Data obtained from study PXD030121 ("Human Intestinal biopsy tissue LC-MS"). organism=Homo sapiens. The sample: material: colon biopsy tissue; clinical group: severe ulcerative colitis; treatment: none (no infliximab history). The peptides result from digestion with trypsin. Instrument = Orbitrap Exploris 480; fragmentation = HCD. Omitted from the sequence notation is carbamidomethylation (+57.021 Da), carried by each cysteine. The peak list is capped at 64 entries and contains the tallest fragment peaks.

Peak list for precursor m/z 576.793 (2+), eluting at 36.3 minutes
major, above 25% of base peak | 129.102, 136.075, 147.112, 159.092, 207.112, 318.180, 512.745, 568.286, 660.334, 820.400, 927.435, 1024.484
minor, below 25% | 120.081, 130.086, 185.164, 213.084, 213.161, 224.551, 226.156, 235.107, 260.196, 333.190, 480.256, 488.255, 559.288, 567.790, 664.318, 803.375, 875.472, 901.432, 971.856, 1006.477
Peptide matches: {"KPSSSWFWK": "99%"}
Bonds covered: 5 of 8
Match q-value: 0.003
From protein: Gasdermin-D (GSDMD, P57764)
Location: 43-51
Protein's organism: Homo sapiens
Observed mass: 1151.571 Da
Ions assigned:
- 120.081: imm F
- 129.102: y1-H2O
- 130.086: y1-NH3
- 147.112: y1
- 159.092: imm W
- 226.156: b2
- 333.190: y2
- 480.256: y3
- 512.745: y8(2+)
- 567.790: precursor-H2O(2+)
- 568.286: precursor-NH3(2+)
- 803.375: b7-NH3
- 820.400: b7
- 927.435: y7
- 1006.477: b8
- 1024.484: y8